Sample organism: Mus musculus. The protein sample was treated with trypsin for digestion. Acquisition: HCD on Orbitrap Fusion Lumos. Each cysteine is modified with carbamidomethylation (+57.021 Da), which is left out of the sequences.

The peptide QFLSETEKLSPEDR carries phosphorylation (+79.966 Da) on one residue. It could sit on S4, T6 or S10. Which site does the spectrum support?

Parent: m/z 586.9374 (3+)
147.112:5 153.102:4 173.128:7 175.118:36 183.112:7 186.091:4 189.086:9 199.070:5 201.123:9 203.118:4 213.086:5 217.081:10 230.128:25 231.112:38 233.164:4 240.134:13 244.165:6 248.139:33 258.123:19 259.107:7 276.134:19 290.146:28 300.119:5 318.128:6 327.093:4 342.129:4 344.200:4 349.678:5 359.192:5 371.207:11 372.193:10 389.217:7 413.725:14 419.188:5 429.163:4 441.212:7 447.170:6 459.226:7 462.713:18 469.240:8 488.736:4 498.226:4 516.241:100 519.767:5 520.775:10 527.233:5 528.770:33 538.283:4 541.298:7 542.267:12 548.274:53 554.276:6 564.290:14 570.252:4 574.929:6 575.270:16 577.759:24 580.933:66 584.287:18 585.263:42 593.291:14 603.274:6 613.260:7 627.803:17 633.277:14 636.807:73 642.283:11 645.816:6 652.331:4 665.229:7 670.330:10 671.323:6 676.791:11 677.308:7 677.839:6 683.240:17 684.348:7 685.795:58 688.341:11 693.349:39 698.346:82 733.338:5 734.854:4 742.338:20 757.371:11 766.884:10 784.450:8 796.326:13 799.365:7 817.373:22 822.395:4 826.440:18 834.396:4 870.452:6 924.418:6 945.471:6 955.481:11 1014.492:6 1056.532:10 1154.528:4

The site is S10, that is, QFLSETEKLS[+79.9663]PEDR. The observation of y7 2+ at 462.713, y5 at 683.240 and y6 at 796.326 is consistent with S10 and inconsistent with T6. When tested against y7 2+ at 462.713, y9 2+ at 577.759 and y5 at 683.240, the placement at S10 holds and the placement at S4 does not.

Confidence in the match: very strong
Peaks accounted for:
- y1, 175.118
- y2, 290.146
- y3, 419.188
- y4, 516.241
- y5, 683.240
- y6, 796.326
- y7, 924.418
- y7 2+, 462.713
- y8 2+, 527.233
- y9 2+, 577.759
- y10 2+, 642.283
- y11 2+, 685.795
- y12 2+, 742.338
- b2, 276.134
- b3, 389.217
- y4-H2O, 498.226
- y5-H3PO4, 585.263
- y5-H2O, 665.229
- y6-H3PO4, 698.346
- y6-H3PO4 2+, 349.678
- y7-H3PO4, 826.440
- y7-H3PO4 2+, 413.725
- y8-H3PO4, 955.481
- y9-H3PO4, 1056.532
- y9-H3PO4 2+, 528.770
- y10-H3PO4 2+, 593.291
- y10-H2O 2+, 633.277
- y11-H3PO4 2+, 636.807
- y11-H2O 2+, 676.791
- y12-H3PO4 2+, 693.349
- y12-H2O 2+, 733.338
- y13-H3PO4 2+, 766.884
- b2-H2O, 258.123
- b2-NH3, 259.107
- b3-H2O, 371.207
- b3-NH3, 372.193
- b4-NH3, 459.226
- b7-H2O, 817.373
- b8-H2O, 945.471
- a2, 248.139
- precursor-H3PO4 3+, 554.276
- precursor-H2O 3+, 580.933
- internal LS-CO, 173.128
- internal LS-H2O, 183.112
- internal SE-CO, 189.086
- internal SE-H2O, 199.070
- internal LS, 201.123
- internal SE, 217.081
- internal SET-H2O, 300.119
- internal SET, 318.128
- internal PED, 342.129
- internal TEK, 359.192
- internal SETE, 447.170